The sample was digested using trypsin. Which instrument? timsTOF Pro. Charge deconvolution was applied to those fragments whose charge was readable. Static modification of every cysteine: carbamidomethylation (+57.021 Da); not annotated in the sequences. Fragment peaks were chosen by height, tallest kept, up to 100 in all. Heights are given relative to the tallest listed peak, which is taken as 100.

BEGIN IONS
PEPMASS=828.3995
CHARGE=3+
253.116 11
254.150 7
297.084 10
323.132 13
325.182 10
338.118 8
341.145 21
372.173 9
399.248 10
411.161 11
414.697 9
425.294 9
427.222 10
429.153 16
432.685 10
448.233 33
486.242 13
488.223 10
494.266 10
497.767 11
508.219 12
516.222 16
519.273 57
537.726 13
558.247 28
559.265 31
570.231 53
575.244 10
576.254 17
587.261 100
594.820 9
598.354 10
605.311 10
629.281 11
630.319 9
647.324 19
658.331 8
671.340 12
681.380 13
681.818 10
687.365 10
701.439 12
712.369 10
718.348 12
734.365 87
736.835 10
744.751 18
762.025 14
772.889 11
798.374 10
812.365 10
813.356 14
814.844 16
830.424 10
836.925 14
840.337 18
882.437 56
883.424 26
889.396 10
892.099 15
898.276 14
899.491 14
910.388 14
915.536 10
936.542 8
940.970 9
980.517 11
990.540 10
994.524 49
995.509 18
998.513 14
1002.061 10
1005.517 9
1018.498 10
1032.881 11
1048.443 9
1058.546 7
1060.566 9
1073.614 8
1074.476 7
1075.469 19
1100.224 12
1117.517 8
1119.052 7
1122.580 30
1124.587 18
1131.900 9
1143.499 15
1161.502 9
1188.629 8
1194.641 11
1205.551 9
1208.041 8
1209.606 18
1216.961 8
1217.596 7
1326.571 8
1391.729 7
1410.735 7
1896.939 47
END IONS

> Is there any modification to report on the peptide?
No, none.

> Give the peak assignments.
y(4): 448.233
y(5) +A: 519.273
y(6) +Q: 647.324
y(7) +S: 734.365
y(9) +IF: 994.524
y(9)^2+: 497.767
y(10) +Q: 1122.580
y(11) +S: 1209.606
y(11)^2+: 605.311
y(17): 1896.939
y(18)^2+ +L: 1005.517
b(6): 587.261
b(8) +PE: 813.356
b(10) +NF: 1074.476
b(11) +S: 1161.502
y(6)-17: 630.319
y(13)-18: 1391.729
b(6)-17: 570.231
b(9)-17: 910.388
b(11)-18: 1143.499
a(6): 559.265
int. PEN: 341.145

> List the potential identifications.
ACGANLPENFSISQIFSQAMAAR [99%]

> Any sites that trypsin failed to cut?
The peptide contains none.